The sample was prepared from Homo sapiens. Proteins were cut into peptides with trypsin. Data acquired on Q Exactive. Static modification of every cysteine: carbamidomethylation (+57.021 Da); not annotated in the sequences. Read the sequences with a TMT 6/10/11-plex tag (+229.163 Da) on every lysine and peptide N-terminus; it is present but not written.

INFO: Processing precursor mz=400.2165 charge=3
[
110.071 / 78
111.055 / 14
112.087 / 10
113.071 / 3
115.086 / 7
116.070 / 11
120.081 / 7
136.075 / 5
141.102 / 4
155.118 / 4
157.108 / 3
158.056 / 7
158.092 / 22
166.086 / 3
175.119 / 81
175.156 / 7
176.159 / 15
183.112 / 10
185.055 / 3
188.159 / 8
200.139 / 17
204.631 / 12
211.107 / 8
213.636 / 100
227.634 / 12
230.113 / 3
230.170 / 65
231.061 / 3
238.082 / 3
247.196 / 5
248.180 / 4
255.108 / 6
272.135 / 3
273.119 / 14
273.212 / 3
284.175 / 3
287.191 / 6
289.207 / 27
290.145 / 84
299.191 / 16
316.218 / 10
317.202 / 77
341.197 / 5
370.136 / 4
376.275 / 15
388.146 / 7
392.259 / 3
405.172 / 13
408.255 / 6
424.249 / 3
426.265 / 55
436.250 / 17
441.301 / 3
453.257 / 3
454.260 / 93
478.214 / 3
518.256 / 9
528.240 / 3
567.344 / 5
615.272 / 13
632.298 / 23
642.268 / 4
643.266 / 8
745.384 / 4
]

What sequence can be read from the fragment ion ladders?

Given a precursor m/z of 400.2165 and a charge of 3+, the neutral mass equals 1197.628 Da.

Here is the y series, read from the C-terminus and starting from water plus a proton (19.018):
y1 175.119: +156.101 = R
y2 290.145: +115.026 = D
y3 405.172: +115.027 = D
y4 518.256: +113.084 = L/I
y5 632.298: +114.042 = N
y6 745.384: +113.086 = L/I
From the final y ion to the full peptide (MH+): 453.25 = a gap consistent with H + S, after taking off the terminal +229.16

b series, N-terminal residue first, counted from a proton (1.007):
b1 317.202: +316.195 = S with the terminal +229.16
b2 454.260: +137.058 = H
b3 567.344: +113.084 = L/I

The peptide that matches is SHLNLDDR, with a calculated mass of 1197.630 Da. Telling L from I takes more than these masses.

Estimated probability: 0.99
Labelled peaks:
175.119 y1
290.145 y2
405.172 y3
518.256 y4
632.298 y5
745.384 y6
317.202 b1
454.260 b2
227.634 b2++
567.344 b3
284.175 b3++
341.197 b4++
157.108 y1-H2O
158.092 y1-NH3
272.135 y2-H2O
273.119 y2-NH3
388.146 y3-NH3
615.272 y5-NH3
436.250 b2-H2O
289.207 a1
426.265 a2
231.061 internal DD
110.071 H immonium
112.087 R-NH3 immonium
230.170 cleaved tag